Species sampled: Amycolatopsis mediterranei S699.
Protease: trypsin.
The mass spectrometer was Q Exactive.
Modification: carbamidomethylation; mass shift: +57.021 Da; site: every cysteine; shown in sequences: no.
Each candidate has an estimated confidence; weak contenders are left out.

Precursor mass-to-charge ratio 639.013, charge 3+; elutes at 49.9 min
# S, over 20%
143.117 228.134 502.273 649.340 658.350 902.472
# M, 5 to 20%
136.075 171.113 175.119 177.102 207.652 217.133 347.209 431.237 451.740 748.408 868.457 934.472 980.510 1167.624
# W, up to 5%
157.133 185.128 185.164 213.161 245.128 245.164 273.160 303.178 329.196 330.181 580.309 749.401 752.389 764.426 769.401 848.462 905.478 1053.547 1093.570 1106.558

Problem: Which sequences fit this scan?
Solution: {"VAVFTHGGVIGEVFAQAGR": 0.99}

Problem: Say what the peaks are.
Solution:
y6 649.340
y5 502.273
a2 143.117
b2 171.113
b12 1167.624
y9 934.472
y1 175.119
y7 748.408
y4 431.237
y3 303.178
b8 769.401
Further peaks fit a co-eluting peptide: GLGFPFPSVAER (2+, m/z 638.84): b3 228.134, y6 658.350, b9 902.472, y10 1106.558